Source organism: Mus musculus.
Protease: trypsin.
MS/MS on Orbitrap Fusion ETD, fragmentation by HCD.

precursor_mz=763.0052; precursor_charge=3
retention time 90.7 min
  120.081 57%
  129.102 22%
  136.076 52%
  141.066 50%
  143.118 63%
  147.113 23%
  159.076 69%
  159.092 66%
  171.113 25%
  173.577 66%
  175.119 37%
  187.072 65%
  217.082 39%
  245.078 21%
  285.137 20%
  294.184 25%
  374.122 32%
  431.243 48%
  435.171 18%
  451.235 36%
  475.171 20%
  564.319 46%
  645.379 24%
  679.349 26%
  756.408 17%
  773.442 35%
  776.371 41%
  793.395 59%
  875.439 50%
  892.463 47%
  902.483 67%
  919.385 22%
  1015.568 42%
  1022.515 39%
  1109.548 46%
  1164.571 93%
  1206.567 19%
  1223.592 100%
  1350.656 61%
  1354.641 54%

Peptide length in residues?
18 residues.

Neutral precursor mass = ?
The value is 2285.994 Da, the product of (m/z − 1.00728) and 3.

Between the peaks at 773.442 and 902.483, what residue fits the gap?
The gap equals 129.041 and corresponds to glutamate (E), which has a residue mass of 129.043.

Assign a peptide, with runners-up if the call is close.
GETDEEYLWC[+45.9877]IEQTLHFK
Assignment confidence: 99%
Not ruled out: none close

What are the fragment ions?
mz,ion
120.081,F immonium
129.102,y1-H2O+
136.076,Y immonium
147.113,y1+
159.076,a2+
159.092,W immonium
187.072,b2+
217.082,internal-TD
245.078,internal-DE
285.137,internal-HF
294.184,y2+
374.122,internal-DEE
431.243,y3+
475.171,internal-ETDE
645.379,y5+
756.408,y6-NH3+
773.442,y6+
902.483,y7+
919.385,b8-H2O+
1015.568,y8+
1164.571,y9+
1350.656,y10+

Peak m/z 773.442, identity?
The peak at m/z 773.442 belongs to y6+, i.e. the last 6 residues (QTLHFK), charge 1+.

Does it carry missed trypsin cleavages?
The peptide contains none.